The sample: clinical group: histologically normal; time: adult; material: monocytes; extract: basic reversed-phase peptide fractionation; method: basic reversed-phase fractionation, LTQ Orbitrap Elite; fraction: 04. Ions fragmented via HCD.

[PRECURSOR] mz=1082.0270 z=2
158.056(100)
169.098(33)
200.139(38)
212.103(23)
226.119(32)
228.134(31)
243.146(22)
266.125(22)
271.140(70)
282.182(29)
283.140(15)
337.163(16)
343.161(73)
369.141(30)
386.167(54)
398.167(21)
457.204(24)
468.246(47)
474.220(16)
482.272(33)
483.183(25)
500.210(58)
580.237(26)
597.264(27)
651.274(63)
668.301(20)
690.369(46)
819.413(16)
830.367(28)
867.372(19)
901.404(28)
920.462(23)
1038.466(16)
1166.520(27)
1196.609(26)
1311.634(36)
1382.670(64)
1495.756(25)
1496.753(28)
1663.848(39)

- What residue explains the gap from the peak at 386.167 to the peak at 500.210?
  The separation is 114.043, consistent with asparagine (N) at residue mass 114.043.

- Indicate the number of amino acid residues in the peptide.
  It contains 19 residues.

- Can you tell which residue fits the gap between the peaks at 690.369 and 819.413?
  The spacing of 129.044 matches glutamate (E), whose residue mass is 129.043.

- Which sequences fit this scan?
  [Carbamyl]-NIDNPALADIYTEHAHQVV
How sure: confident, 99%

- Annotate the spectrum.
  158.056 → b1
169.098 → internal PA
200.139 → internal QV-CO
212.103 → internal NP
228.134 → internal QV
243.146 → a2
266.125 → internal HQ
271.140 → b2
282.182 → internal PAL
283.140 → internal NPA
337.163 → internal AHQ
343.161 → internal IDN
369.141 → b3-NH3
386.167 → b3
398.167 → internal DNPA
468.246 → internal PALAD
474.220 → internal HAHQ
482.272 → y4
483.183 → b4-NH3
500.210 → b4
580.237 → b5-NH3
597.264 → b5
651.274 → b6-NH3
668.301 → b6
690.369 → y6
819.413 → y7
901.404 → b16-NH3^2+
920.462 → y8
1196.609 → y10
1311.634 → y11
1382.670 → y12
1495.756 → y13
1496.753 → y13 13C
1663.848 → y15

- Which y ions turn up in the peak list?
  y4, y6, y7, y8, y10, y11, y12, y13 and y15.

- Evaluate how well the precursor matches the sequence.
  A theoretical m/z of 1082.0269 puts the error at +0.1 ppm.